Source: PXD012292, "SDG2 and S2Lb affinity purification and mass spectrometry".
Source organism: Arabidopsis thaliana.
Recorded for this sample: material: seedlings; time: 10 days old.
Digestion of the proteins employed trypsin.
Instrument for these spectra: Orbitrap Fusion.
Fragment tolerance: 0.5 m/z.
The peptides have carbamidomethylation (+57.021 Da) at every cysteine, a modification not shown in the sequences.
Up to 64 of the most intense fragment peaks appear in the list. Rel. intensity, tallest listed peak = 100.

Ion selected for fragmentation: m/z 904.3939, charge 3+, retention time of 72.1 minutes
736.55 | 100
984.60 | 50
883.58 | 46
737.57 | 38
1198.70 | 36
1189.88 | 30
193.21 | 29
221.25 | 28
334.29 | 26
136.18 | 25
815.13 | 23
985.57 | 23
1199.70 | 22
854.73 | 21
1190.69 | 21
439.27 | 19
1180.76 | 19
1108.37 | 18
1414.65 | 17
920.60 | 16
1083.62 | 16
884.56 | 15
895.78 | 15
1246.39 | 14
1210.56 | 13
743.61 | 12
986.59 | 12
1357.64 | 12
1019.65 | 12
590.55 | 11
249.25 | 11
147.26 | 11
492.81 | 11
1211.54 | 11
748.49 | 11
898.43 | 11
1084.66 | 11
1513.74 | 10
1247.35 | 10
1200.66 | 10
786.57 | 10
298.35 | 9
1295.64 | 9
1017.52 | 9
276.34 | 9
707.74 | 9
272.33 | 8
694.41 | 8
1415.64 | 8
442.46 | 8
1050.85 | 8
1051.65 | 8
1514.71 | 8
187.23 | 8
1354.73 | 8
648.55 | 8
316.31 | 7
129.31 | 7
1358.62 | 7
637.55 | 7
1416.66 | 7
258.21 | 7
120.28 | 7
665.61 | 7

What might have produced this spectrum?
{"GYLYDGDHCEFGVDVTM(ox)PSLYEK": "99%"}

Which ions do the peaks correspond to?
y6	736.55
y8	984.60
y7	883.58
y6 isotope	737.57
y10	1198.70
y20++	1189.88
a2	193.21
b2	221.25
b3	334.29
immonium Y	136.18
b14++	815.13
y8 isotope	985.57
y10 isotope	1199.70
y3	439.27
y20-H2O++ or y10-H2O	1180.76
y19++	1108.37
b12	1414.65
y9	1083.62
y7 isotope	884.56
y21++	1246.39
b10	1210.56
b11	1357.64
b4++	249.25
y1	147.26
y8++	492.81
b10 isotope	1211.54
b13-H2O++	748.49
y9 isotope	1084.66
b13	1513.74
y2	276.34
b12++	707.74
b12 isotope	1415.64
y7++	442.46
y18++	1050.85
b13 isotope	1514.71
y12	1354.73
b3-H2O	316.31
y1-H2O	129.31
b11 isotope	1358.62
y2-H2O	258.21
immonium F	120.28

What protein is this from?
MATH domain-containing protein (At3g20370, A0A384KW99), residues 204 to 226.

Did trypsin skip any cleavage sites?
It has none.

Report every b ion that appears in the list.
b2, b3, b4, b10, b11, b12, b13 and b14.

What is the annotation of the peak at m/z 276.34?
m/z 276.34 = y2; the last 2 residues (EK), charge 1+.